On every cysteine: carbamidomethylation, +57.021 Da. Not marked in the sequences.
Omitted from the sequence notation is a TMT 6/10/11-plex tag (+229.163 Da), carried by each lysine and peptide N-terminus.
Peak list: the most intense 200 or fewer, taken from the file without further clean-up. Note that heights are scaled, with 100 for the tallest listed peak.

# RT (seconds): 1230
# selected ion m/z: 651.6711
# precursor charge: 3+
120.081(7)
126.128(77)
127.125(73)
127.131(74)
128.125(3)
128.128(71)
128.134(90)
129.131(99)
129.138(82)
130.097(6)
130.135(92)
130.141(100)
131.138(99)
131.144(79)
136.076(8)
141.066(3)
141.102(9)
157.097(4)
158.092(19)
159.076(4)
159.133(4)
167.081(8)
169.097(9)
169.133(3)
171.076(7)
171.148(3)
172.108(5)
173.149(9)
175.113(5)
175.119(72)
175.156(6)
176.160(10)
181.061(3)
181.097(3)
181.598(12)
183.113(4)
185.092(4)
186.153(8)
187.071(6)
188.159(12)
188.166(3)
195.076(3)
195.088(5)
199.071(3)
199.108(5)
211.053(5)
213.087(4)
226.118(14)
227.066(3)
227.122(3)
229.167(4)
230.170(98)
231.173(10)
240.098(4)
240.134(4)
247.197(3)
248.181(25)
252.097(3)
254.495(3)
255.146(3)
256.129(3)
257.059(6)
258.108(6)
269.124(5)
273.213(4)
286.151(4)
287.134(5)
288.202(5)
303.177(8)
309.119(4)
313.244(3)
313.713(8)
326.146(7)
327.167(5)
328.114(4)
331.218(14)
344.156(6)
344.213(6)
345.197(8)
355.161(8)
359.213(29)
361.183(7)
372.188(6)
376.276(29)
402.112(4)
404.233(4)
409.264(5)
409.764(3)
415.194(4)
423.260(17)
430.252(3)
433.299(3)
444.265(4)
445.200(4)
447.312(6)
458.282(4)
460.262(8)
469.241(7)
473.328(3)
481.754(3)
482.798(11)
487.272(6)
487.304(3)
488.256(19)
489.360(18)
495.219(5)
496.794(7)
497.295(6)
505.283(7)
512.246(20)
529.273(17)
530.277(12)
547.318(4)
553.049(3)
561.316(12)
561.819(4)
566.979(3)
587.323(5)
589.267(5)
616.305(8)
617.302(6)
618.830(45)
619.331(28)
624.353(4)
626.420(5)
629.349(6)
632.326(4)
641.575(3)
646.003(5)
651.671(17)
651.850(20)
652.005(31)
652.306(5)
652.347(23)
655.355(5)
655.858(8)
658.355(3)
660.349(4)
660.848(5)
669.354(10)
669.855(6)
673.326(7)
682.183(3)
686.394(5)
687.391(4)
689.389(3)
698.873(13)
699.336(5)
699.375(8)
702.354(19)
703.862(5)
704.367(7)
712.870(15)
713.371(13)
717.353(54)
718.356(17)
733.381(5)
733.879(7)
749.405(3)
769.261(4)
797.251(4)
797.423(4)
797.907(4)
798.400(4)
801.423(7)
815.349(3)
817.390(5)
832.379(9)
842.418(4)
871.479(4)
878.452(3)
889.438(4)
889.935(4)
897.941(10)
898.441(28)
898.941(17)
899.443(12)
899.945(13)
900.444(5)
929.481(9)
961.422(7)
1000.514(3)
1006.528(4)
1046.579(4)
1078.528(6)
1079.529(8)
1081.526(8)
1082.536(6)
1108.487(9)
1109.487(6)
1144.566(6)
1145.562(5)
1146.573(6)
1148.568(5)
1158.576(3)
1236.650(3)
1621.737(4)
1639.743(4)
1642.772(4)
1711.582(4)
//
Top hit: EEKFEDTSPAGER (0.99)
Molecular formula: C78[13C]8H135N19[15N]2O30; Calculated mass: 1951.9893 Da; Matched intensity: 69%; Protein match: Heat shock protein 75 kDa, mitochondrial (Trap1, Q5XHZ0); Species: Rattus norvegicus; Neutral mass: 1951.991 Da
Interpreted peaks: 120.081 immonium F; 126.128 tag reporter; 127.125 tag reporter; 127.131 tag reporter; 128.125 tag reporter; 128.128 tag reporter; 128.134 tag reporter; 129.131 tag reporter; 129.138 tag reporter; 130.135 tag reporter; 130.141 tag reporter; 131.138 tag reporter; 131.144 tag reporter; 141.102 int PA-CO; 157.097 int SP-CO; 158.092 y1-NH3+; 159.076 int GE-CO; 167.081 int SP-H2O; 169.097 int PA; 175.119 y1+; 181.097 y3++; 185.092 int SP; 187.071 int GE; 226.118 int PAG; 227.122 int PAG iso1; 230.170 intact tag; 231.173 intact tag iso1; 240.098 int AGE-H2O; 256.129 int SPA; 258.108 int AGE; 286.151 y2-H2O+; 287.134 y2-NH3+; 331.218 a1+; 344.156 y3-NH3+; 355.161 int PAGE; 359.213 b1+; 361.183 y3+; 415.194 y4-NH3+; 423.260 b3++; 460.262 a2+; 487.304 int EK; 488.256 b2+; 496.794 b4++; 497.295 b4++ iso1; 512.246 y5-NH3+; 529.273 y5+; 530.277 y5+ iso1; 561.316 b5++; 561.819 b5++ iso1; 616.305 y6+; 618.830 b6++; 619.331 b6++ iso1; 651.671 prec+++; 652.005 prec+++ iso1; 660.349 b7-H2O++; 660.848 b7-H2O++ iso1; 669.354 b7++; 669.855 b7++ iso1; 699.336 y7-H2O+; 703.862 b8-H2O++; 704.367 b8-H2O++ iso1; 712.870 b8++; 713.371 b8++ iso1; 717.353 y7+; 718.356 y7+ iso1; 733.381 y11++; 733.879 y11++ iso1; 749.405 int KFED; 797.907 y12++; 815.349 y8-NH3+; 832.379 y8+; 961.422 y9+; 1108.487 y10+; 1109.487 y10+ iso1; 1236.650 b6+

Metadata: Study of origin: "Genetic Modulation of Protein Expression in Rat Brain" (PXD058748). Sample origin: Rattus norvegicus. Conditions of this sample: material: whole brain. Protease for the digest: trypsin. Spectra were recorded on Orbitrap Fusion using HCD fragmentation.